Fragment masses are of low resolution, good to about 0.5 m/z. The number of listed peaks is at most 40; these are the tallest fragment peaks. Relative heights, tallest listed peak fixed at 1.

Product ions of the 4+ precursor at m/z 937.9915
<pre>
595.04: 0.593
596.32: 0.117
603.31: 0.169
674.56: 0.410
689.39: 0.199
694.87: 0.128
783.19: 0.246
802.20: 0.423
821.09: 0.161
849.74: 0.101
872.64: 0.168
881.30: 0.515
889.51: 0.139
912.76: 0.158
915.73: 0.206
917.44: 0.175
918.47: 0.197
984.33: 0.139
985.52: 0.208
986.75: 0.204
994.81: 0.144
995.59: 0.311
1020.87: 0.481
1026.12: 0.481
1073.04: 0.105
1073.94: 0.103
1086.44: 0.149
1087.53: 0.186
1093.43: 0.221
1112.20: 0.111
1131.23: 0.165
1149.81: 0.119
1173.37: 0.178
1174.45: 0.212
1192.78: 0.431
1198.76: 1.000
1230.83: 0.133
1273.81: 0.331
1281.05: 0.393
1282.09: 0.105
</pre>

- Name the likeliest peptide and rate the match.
  - [+229.1629]-EISDQSLNSSIK[+229.1629]PC[+57.0215]ESVLDRDVESSVLQR - confident, 99%

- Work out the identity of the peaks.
  689.39 y6; 917.44 y8; 595.04 y10^2+; 1273.81 y20^2+; 849.74 y20^3+; 1026.12 y25^3+; 1093.43 y27^3+; 1131.23 y28^3+; 674.56 b4; 889.51 b6; 881.30 b12^2+; 1281.05 b19^2+; 1020.87 b23^3+; 1112.20 b26^3+; 1149.81 b27^3+; 985.52 b7-NH3; 802.20 y14^2+ or b5

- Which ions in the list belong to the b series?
  b4, b6, b12, b19, b23, b26 and b27.

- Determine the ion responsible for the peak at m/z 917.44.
  The ion at m/z 917.44 is y8, corresponding to the last 8 residues (VESSVLQR), charge 1+.